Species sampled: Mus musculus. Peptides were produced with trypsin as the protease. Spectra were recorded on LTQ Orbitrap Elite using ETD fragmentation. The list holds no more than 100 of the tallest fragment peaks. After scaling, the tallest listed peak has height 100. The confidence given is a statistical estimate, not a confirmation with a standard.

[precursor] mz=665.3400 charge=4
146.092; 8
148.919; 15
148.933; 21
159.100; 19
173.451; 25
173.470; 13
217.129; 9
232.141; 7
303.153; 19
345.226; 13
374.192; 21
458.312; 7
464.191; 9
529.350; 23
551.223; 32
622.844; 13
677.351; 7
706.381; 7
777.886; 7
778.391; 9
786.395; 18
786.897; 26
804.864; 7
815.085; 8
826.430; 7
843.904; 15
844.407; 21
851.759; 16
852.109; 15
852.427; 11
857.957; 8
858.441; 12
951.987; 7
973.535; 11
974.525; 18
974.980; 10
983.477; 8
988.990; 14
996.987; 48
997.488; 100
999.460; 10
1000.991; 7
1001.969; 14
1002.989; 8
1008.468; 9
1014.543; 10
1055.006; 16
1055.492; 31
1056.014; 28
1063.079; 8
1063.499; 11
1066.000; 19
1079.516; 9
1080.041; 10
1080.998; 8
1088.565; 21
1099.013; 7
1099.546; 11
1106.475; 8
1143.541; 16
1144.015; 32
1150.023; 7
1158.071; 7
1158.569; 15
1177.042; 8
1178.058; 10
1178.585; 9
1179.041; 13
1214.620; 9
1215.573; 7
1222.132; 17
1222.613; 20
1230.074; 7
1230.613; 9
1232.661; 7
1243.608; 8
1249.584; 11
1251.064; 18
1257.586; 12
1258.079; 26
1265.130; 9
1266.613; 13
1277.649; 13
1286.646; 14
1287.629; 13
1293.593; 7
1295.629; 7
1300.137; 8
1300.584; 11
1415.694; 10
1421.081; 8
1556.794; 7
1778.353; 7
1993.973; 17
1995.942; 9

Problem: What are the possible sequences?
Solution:
1) AESTPEIAEQRGERDSQTQAILTK 99%

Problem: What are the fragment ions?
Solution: 232.141 = z2, 345.226 = z3, 458.312 = z4, 529.350 = z5, 622.844 = z11 2+, 786.395 = c14 2+, 786.897 = c14 2+ isotope, 843.904 = c15 2+, 844.407 = c15 2+ isotope, 857.957 = z15 2+, 973.535 = z9, 1001.969 = c18 2+, 1014.543 = z18 2+, 1066.000 = c19 2+, 1088.565 = z10, 1158.071 = c21 2+, 1158.569 = c21 2+ isotope, 1214.620 = c22 2+, 1265.130 = c23 2+, 1286.646 = c12, 1415.694 = c13

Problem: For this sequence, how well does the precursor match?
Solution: m/z calculated: 665.3387. Resulting error: +2.0 ppm.

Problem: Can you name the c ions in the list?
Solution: c12, c13, c14, c15, c18, c19, c21, c22 and c23.

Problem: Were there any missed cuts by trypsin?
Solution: It contains 2, located after R11 and R14.

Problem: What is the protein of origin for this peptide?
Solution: COP9 signalosome complex subunit 1 (Gps1, Q99LD4), residues 205 to 228.